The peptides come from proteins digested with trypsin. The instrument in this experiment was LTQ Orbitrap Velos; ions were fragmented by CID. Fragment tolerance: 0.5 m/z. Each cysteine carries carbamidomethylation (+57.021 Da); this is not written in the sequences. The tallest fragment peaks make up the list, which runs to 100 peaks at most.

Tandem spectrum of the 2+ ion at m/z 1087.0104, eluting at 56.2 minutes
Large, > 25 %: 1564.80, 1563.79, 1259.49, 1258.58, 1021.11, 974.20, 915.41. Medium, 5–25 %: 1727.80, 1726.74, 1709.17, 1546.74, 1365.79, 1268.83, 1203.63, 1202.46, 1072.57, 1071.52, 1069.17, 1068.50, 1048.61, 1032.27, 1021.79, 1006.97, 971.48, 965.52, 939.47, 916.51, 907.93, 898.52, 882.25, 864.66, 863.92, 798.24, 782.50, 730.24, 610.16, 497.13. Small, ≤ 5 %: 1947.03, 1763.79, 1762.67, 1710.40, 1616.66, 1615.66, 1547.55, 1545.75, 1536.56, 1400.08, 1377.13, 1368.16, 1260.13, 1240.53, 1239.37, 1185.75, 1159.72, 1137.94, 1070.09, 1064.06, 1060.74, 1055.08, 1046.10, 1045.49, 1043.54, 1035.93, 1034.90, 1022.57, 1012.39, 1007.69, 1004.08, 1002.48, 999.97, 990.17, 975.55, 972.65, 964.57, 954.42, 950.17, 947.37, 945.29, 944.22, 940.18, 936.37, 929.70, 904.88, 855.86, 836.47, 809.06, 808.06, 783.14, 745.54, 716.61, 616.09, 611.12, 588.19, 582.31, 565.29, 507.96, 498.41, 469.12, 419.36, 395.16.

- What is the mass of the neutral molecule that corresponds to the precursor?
  Take the m/z, subtract 1.00728, multiply what remains by 2, and you get 2172.006 Da.

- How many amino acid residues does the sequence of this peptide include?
  Residues: 17.

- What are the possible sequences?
  LIGYYPTYMRPPYFDYN (99%)

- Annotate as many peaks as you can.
  582.31 -> a5, 610.16 -> b5, 611.12 -> b5 M+1, 782.50 -> y12^2, 863.92 -> y13^2, 915.41 -> y7, 916.51 -> y7 M+1, 939.47 -> b15^2, 971.48 -> b8, 972.65 -> b8 M+1, 974.20 -> y15^2, 1021.11 -> b16^2, 1071.52 -> y8, 1072.57 -> y8 M+1, 1202.46 -> y9, 1203.63 -> y9 M+1, 1258.58 -> b10, 1259.49 -> b10 M+1, 1545.75 -> y12-H2O, 1546.74 -> y12-NH3, 1547.55 -> y12-NH3 M+1, 1563.79 -> y12, 1564.80 -> y12 M+1, 1615.66 -> b13, 1616.66 -> b13 M+1, 1726.74 -> y13, 1727.80 -> y13 M+1

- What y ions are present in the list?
  y7, y8, y9, y12, y13 and y15.

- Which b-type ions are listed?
  b5, b8, b10, b13, b15 and b16.